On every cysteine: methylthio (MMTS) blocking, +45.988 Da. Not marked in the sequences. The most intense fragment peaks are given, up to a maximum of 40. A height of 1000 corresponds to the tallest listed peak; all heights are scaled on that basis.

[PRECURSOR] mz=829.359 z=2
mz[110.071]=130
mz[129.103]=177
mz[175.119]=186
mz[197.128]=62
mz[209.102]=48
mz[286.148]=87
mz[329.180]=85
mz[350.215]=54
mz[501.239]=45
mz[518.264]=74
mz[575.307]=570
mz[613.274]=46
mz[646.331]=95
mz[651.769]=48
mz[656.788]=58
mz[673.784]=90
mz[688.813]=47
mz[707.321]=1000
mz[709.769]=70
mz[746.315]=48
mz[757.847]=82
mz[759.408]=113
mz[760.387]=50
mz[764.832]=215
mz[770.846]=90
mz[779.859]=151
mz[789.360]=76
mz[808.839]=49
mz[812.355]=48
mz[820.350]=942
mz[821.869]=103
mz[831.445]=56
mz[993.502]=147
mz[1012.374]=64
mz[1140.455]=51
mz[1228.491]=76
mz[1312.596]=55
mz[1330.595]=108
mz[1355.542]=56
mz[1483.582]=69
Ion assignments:
  175.119 y1
  518.264 y4
  646.331 y5
  759.408 y6
  993.502 y8
  575.307 y9(2+)
  707.321 y11(2+)
  764.832 y12(2+)
  1012.374 b8
  1140.455 b9
  1355.542 b11
  1483.582 b12
  286.148 y2-NH3
  501.239 y4-NH3
  820.350 precursor-H2O(2+)
  329.180 internal LQS
Sequences that fit: {"EDCDRYALQSQQR": 0.99}
PTMs: only the fixed ones; Elemental formula: C65H104N22O25S2; Matched intensity: 68%; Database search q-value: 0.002; Organism: Rattus norvegicus; Residues the ladder does not order: C3-D4, Y6-A7, S10-Q11

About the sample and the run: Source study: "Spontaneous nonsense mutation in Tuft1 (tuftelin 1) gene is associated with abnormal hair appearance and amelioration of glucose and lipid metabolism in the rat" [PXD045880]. Sampled organism(s): Rattus norvegicus. The digest was prepared with trypsin. Instrument = Orbitrap Exploris 480; fragmentation = HCD.